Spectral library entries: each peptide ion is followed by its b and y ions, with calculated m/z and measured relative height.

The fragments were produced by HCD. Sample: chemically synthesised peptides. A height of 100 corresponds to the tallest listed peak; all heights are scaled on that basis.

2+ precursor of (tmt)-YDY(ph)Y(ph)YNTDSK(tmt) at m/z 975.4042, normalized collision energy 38
376.276   35 <y1>; 393.234   28 <b1>; 463.308   100 <y2>
508.260   62 <b2>; 578.335   14 <y3>; 679.382   16 <y4>
751.290   14 <b3>; 793.425   13 <y5>; 956.489   9 <y6>
994.320   9 <b4>; 1157.383   4 <b5>; 1271.426   6 <b6>
1442.548   4 <y8>; 1487.501   10 <b8>; 1574.533   4 <b9>

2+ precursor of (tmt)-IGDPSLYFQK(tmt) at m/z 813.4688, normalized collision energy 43
343.254   16 <b1>; 376.276   24 <y1>; 400.276   14 <b2>
504.334   15 <y2>; 515.303   100 <b3>; 612.355   2 <b4>
651.403   16 <y3>; 699.387   11 <b5>; 812.472   7 <b6>
814.466   10 <y4>; 927.550   3 <y5>; 975.535   5 <b7>
1111.635   16 <y7>; 1122.603   2 <b8>; 1283.683   2 <y9>

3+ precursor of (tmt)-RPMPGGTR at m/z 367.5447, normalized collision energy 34
175.119   23 <y1>; 193.639   13 <b1++>; 242.166   3 <b2++>
244.135   25 <y5++>; 307.686   5 <b3++>; 333.188   8 <y3>
356.212   1 <b4++>; 384.723   6 <b5++>; 386.271   4 <b1>
390.210   40 <y4>; 413.234   17 <b6++>; 463.758   9 <b7++>
483.324   2 <b2>; 487.262   100 <y5>; 618.303   4 <y6>
715.356   21 <y7>; 825.460   1 <b6>

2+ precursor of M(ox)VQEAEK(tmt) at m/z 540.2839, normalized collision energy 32
247.111   52 <b2>; 375.170   41 <b3>; 376.276   100 <y1>
417.232   20 <y5++>; 504.212   13 <b4>; 505.318   99 <y2>
576.355   96 <y3>; 705.398   92 <y4>; 833.457   96 <y5>

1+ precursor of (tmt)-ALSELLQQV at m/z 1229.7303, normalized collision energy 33
301.207   19 <b1>; 374.203   2 <y3>; 414.291   23 <b2>
501.323   18 <b3>; 630.366   85 <b4>; 743.450   100 <b5>
856.534   70 <b6>; 984.593   43 <b7>; 1112.651   18 <b8>

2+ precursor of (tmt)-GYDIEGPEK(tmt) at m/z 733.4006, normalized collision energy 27
287.192   11 <b1>; 376.276   31 <y1>; 450.255   11 <b2>
451.263   3 <y6++>; 565.282   100 <b3>; 602.371   17 <y3>
659.393   67 <y4>; 678.366   22 <b4>; 788.435   28 <y5>
807.409   52 <b5>; 864.430   11 <b6>; 901.519   60 <y6>
1016.546   7 <y7>; 1090.525   11 <b8>; 1179.609   3 <y8>

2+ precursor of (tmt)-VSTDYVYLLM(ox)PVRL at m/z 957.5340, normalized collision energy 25
329.239   64 <b1>; 416.271   18 <b2>; 484.324   23 <y4>
517.318   13 <b3>; 631.360   17 <y5>; 632.345   100 <b4>
744.444   8 <y6>; 795.409   16 <b5>; 857.528   8 <y7>
891.987   25 <b13++>; 894.477   29 <b6>; 1020.591   14 <y8>
1057.540   15 <b7>; 1119.659   7 <y9>; 1170.624   12 <b8>
1282.723   37 <y10>; 1283.708   31 <b9>; 1397.750   5 <y11>
1430.744   12 <b10>; 1498.797   5 <y12>; 1585.829   19 <y13>

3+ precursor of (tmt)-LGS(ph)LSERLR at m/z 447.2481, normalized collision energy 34
175.119   100 <y1>; 222.656   79 <y3++>; 287.177   12 <y4++>
288.203   38 <y2>; 330.693   40 <y5++>; 343.254   33 <b1>
387.235   69 <y6++>; 400.276   57 <b2>; 444.304   12 <y3>
573.347   8 <y4>

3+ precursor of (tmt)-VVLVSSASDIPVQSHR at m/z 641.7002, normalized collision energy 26
175.119   4 <y1>; 312.178   2 <y2>; 329.239   1 <b1>
362.198   39 <y6++>; 399.210   4 <y3>; 418.741   7 <y7++>
428.307   2 <b2>; 476.254   1 <y8++>; 519.770   3 <y9++>
527.268   7 <y4>; 541.391   10 <b3>; 555.289   2 <y10++>
598.805   1 <y11++>; 626.337   6 <y5>; 640.460   18 <b4>
723.390   100 <y6>; 727.492   9 <b5>; 814.524   5 <b6>
836.474   6 <y7>; 885.561   5 <b7>; 951.501   7 <y8>
972.593   2 <b8>; 1038.533   10 <y9>; 1087.620   32 <b9>
1109.570   2 <y10>; 1200.704   10 <b10>

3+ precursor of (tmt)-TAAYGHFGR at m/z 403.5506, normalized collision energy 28
175.119   9 <y1>; 232.140   19 <y2>; 258.638   62 <y4++>
287.148   28 <y5++>; 331.218   6 <b1>; 368.680   12 <y6++>
379.209   96 <y3>; 402.255   34 <b2>; 415.722   15 <b6++>
439.717   2 <y8++>; 473.292   100 <b3>; 489.256   2 <b7++>
516.268   26 <y4>; 517.766   2 <b8++>; 573.289   44 <y5>
636.355   19 <b4>; 693.377   55 <b5>; 736.353   8 <y6>
807.390   2 <y7>; 878.427   2 <y8>

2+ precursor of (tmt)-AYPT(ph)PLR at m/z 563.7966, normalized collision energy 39
175.119   100 <y1>; 288.203   3 <y2>; 301.207   51 <b1>
385.256   87 <y3>; 464.271   85 <b2>; 561.323   4 <b3>

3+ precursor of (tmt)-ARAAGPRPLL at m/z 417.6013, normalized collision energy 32
132.102   59 <y1>; 229.158   100 <b2++>; 245.186   12 <y2>
264.676   12 <b3++>; 300.195   12 <b4++>; 301.207   18 <b1>
328.706   100 <b5++>; 377.232   12 <b6++>; 455.283   29 <b7++>
560.351   6 <b9++>; 595.393   47 <y5>; 652.414   59 <y6>
723.451   29 <y7>; 794.488   24 <y8>

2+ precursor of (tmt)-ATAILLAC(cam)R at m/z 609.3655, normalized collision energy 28
175.119   66 <y1>; 301.207   70 <b1>; 335.150   8 <y2>
402.255   35 <b2>; 406.187   16 <y3>; 473.292   39 <b3>
519.271   13 <y4>; 586.376   77 <b4>; 632.355   37 <y5>
699.460   100 <b5>; 745.439   22 <y6>; 812.544   84 <b6>
816.476   24 <y7>; 883.581   57 <b7>; 917.524   67 <y8>
1043.612   14 <b8>

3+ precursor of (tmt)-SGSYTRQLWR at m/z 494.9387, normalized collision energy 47
175.119   100 <y1>; 317.202   15 <b1>; 361.198   26 <y2>
374.224   32 <b2>; 379.725   3 <y5++>; 430.248   2 <y6++>
441.238   39 <b6++>; 461.256   80 <b3>; 474.282   18 <y3>
505.267   14 <b7++>; 561.809   2 <b8++>; 583.807   3 <y9++>
602.341   20 <y4>; 624.319   21 <b4>; 725.367   9 <b5>
881.468   2 <b6>